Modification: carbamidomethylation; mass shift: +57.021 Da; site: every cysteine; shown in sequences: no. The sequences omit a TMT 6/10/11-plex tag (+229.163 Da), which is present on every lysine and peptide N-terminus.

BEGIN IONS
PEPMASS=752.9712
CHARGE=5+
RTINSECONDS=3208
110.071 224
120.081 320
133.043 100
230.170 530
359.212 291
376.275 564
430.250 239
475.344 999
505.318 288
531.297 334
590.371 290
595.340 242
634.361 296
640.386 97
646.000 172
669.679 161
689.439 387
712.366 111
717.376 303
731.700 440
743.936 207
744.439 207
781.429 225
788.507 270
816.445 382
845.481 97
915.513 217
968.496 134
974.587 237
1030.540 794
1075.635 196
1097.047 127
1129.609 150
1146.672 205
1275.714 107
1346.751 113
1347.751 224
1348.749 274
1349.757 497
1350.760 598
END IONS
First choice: HIDIHPENTHILDGNAADLQAECDAFEEK
Match confidence: highly likely
Also possible: -
Modified residues: only the fixed ones
Calculated monoisotopic mass: 3759.8204 Da
Mass error: -0.2 ppm
Explained intensity: 38%
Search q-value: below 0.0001
Protein match: Glucosamine-6-phosphate deaminase 1 (Gnpda1, O88958)
Organism: Mus musculus
Measured neutral mass: 3759.820 Da
Order taken from the database: H1-D3, I4-H5, P6-H10, I11-N15, A17-D18, L19-A25
Labelled peaks:
376.275: y(1)
230.170: tag ion
731.700: b(18)^3+
816.445: b(12)-H2O^2+
120.081: Imm-F
634.361: y(3)
505.318: y(2)
595.340: b(3)
781.429: y(4)
110.071: Imm-H
646.000: b(15)^3+
669.679: b(16)^3+
968.496: b(15)^2+
1097.047: b(18)^2+
712.366: b(10)^2+
133.043: Imm-C(cam)
845.481: b(5)
Probably co-isolated: EATWVVDVK, charge 2, m/z 752.94; its peaks: b(2) 430.250, y(2) 475.344, b(3) 531.297, y(3) 590.371, y(4) 689.439, b(4) 717.376, y(5) 788.507, b(6) 915.513, y(6) 974.587, b(7) 1030.540, y(7) 1075.635, b(8) 1129.609, y(8) 1146.672

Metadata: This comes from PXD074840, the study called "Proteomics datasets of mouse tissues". The sample material stems from Mus musculus. Experimental condition: strain: C57BL/6N; sex: male and female mixed in TMT set. The sample was digested using trypsin. The instrument was Orbitrap Exploris 240, and the fragmentation method was HCD.